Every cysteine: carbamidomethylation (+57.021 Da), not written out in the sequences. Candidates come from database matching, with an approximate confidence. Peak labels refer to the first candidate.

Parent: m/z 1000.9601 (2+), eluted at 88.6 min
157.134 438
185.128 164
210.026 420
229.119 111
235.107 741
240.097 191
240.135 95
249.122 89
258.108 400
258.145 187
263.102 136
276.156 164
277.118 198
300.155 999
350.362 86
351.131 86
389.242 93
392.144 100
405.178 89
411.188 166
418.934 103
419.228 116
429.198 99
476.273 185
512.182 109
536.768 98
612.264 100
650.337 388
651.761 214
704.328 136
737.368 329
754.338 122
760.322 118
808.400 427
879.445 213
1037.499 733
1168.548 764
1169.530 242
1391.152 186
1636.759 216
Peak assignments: y2 +EK = 276.16, y3 +L = 389.24, y4 +S = 476.27, y6 +SS = 650.34, y7 +S = 737.37, y8 +A = 808.40, y9 +A = 879.45, y11 +GT = 1037.50, y12 +M = 1168.55, b2 +AL = 185.13, b3 +D = 300.16, b6 +FEQ = 704.33, y2-H2O = 258.15, a2 = 157.13, internal LD = 229.12, internal DF-CO = 235.11, internal EQ-H2O = 240.10, internal FE-CO = 249.12, internal EQ = 258.11, internal DF = 263.10, internal FE = 277.12, internal DFE = 392.14, internal FEQ = 405.18
Candidates:
#1 ALDFEQEMGTAASSSSLEK [0.98]
Modified residues: none; Mass error: +0.6 ppm; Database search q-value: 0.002; Neutral mass: 1999.906 Da; Specificity: one end was not made by the enzyme; Stretches of unproven order: A1-L2, F4-Q6, G9-T10, E18-K19

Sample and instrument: Conditions of this sample: organism: Carassius carassius. Digestion of the proteins employed trypsin. Mass spectrometer used: Q Exactive.